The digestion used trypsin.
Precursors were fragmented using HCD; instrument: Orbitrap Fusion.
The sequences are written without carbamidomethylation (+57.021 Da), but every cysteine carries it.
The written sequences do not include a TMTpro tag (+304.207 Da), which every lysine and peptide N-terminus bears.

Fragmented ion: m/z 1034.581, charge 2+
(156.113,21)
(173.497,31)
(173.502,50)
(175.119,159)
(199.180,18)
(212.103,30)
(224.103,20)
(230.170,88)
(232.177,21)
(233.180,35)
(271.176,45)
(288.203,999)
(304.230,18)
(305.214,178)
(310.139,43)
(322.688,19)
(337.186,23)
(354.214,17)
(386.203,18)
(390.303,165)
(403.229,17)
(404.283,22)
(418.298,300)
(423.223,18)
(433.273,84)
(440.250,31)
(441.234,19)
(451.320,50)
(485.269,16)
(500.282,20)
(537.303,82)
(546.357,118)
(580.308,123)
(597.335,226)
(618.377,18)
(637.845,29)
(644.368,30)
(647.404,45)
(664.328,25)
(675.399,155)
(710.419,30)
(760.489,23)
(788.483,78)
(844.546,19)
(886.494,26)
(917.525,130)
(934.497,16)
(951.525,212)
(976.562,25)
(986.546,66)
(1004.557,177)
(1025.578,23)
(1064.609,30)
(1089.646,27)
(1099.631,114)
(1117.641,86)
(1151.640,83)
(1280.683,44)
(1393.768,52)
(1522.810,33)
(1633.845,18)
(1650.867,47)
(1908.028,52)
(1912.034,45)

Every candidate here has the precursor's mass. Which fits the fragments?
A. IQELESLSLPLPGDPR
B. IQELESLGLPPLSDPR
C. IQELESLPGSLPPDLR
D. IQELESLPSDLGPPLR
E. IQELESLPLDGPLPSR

IQELESLPGSLPPDLR (C).

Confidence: high
Ions assigned:
175.119: y1
271.176: y2-17
288.203: y2
305.214: cleaved tag
310.139: PPD internal
386.203: y3-17
390.303: a1
403.229: y3
418.298: b1
423.223: LPPD internal
500.282: y4
546.357: b2
580.308: y5-17
597.335: y5
647.404: a3
675.399: b3
710.419: y6
760.489: a4
788.483: b4
917.525: b5
934.497: y9-17
951.525: y9
976.562: a6
986.546: b6-18
1004.557: b6
1025.578: precursor-18(2+)
1064.609: y10
1089.646: a7
1099.631: b7-18
1117.641: b7
1151.640: y11
1280.683: y12
1393.768: y13
1522.810: y14
1633.845: y15-17
1650.867: y15